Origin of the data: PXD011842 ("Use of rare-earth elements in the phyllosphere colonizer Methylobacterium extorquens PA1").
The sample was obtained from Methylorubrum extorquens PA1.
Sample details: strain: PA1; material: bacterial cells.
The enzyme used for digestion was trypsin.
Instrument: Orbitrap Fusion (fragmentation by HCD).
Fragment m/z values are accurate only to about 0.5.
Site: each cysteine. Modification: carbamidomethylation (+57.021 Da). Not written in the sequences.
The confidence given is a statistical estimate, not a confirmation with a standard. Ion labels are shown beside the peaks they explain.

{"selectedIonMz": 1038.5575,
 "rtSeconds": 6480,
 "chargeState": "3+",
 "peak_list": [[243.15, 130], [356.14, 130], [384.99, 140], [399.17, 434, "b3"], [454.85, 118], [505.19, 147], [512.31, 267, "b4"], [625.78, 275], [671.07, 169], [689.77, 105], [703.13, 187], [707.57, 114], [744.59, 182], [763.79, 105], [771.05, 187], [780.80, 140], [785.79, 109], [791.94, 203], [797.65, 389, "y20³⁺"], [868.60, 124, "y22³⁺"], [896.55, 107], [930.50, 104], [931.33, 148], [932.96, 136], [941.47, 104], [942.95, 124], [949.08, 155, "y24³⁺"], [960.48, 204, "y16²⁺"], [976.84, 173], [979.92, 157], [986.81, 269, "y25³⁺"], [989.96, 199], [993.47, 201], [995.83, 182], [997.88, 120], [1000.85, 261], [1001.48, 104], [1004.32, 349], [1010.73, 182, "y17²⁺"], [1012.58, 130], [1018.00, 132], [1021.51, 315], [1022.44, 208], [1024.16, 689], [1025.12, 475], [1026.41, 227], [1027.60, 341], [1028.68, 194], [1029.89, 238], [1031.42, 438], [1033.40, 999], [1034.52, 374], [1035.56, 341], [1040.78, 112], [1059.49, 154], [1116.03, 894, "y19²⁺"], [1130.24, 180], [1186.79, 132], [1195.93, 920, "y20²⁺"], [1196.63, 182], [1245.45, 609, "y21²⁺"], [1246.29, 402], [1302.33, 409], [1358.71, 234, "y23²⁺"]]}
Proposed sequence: (+43.01)-LLELLVCPLTKEPLEYDAAREELISR
Probability: 35%
Close rivals: something else [65%]
Observed mass: 3112.651 Da